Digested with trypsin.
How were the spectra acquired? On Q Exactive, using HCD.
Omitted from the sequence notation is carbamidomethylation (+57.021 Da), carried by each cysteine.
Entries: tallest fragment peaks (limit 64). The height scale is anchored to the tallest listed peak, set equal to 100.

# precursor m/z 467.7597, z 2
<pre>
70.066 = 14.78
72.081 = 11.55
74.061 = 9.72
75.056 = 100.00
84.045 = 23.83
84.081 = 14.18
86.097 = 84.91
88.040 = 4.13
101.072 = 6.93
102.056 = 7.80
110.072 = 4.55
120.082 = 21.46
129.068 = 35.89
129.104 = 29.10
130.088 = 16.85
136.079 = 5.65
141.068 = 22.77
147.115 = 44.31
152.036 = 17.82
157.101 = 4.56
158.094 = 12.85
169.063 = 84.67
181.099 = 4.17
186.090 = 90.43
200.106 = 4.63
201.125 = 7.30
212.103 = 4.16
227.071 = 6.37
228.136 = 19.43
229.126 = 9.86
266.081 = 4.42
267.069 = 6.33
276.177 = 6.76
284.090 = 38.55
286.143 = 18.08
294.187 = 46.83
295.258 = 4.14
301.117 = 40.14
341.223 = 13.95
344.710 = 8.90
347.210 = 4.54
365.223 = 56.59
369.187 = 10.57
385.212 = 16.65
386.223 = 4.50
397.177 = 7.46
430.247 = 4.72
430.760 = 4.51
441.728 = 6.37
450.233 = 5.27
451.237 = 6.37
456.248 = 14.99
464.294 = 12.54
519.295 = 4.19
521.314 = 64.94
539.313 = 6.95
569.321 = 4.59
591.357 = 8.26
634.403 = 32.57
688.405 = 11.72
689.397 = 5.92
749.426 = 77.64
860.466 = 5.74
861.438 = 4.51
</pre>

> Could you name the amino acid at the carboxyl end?
Lysine (K)

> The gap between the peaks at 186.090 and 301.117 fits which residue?
The observed gap, 115.027, agrees with the residue mass of aspartate (D), 115.027.

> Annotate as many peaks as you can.
147.12: y1+; 294.19: y2+; 365.22: y3+; 464.29: y4+; 521.31: y5+; 634.40: y6+; 749.43: y7+; 186.09: b2+; 301.12: b3+; 129.10: y1-H2O+; 130.09: y1-NH3+; 347.21: y3-H2O+; 860.47: y8-NH3+; 430.25: y8-H2O++; 169.06: b2-NH3+; 284.09: b3-NH3+; 397.18: b4-NH3+; 158.09: a2+; 228.14: internal GVA; 286.14: internal DLG; 341.22: internal LGVA; 385.21: internal DLGV; 72.08: Imm-V; 84.05: Imm-Q-NH3; 84.08: Imm-K-NH3; 86.10: Imm-L/I; 88.04: Imm-D; 101.07: Imm-Q; 120.08: Imm-F

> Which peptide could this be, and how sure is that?
GQDLGVAFK (secure)

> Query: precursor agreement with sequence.
Theoretical m/z 467.7533; mass error +13.8 ppm.

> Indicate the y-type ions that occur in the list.
y1, y2, y3, y4, y5, y6 and y7.

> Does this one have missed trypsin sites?
No missed sites.

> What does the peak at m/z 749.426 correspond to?
The m/z 749.426 peak is y7+, meaning the last 7 residues (DLGVAFK), charge 1+.